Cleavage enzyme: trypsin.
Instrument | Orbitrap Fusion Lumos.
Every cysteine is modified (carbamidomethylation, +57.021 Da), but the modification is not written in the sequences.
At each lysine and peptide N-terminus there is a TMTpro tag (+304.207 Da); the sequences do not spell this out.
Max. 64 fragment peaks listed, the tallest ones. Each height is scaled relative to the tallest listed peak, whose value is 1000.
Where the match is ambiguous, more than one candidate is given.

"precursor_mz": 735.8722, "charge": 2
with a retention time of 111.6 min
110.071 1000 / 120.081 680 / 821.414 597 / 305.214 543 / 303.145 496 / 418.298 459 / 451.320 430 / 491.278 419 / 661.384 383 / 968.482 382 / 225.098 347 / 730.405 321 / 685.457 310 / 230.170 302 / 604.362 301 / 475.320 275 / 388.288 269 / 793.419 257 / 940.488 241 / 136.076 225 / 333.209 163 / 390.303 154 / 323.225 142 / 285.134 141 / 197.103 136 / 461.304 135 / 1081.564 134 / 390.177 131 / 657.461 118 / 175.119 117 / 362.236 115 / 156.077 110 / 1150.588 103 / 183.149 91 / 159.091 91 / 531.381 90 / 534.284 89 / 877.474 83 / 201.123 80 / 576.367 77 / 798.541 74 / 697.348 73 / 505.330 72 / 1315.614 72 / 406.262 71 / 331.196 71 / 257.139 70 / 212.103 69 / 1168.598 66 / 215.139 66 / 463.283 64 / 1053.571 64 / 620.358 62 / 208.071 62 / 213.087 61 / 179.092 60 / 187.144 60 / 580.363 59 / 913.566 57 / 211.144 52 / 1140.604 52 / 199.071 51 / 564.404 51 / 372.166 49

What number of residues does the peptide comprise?
Number of residues: 10.

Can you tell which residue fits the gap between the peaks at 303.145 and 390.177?
Measured gap 87.032 versus residue mass 87.032: a match to serine (S).

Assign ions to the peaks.
m/z 110.071: H immonium
m/z 120.081: F immonium
m/z 821.414: b_5
m/z 305.214: tag ion
m/z 303.145: y_2
m/z 491.278: b_2
m/z 661.384: b_4
m/z 968.482: b_6
m/z 225.098: int(SH)
m/z 604.362: b_3
m/z 793.419: a_5
m/z 940.488: a_6
m/z 285.134: y_2-H2O
m/z 197.103: int(SH-CO)
m/z 1081.564: b_7
m/z 390.177: y_3
m/z 362.236: b_1
m/z 1150.588: b_8-H2O
m/z 201.123: int(LS)
m/z 576.367: a_3
m/z 1168.598: b_8
m/z 463.283: a_2
m/z 1053.571: a_7
m/z 1140.604: a_8
m/z 372.166: y_3-H2O

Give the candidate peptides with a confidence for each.
GEIGCFLSHF (0.99)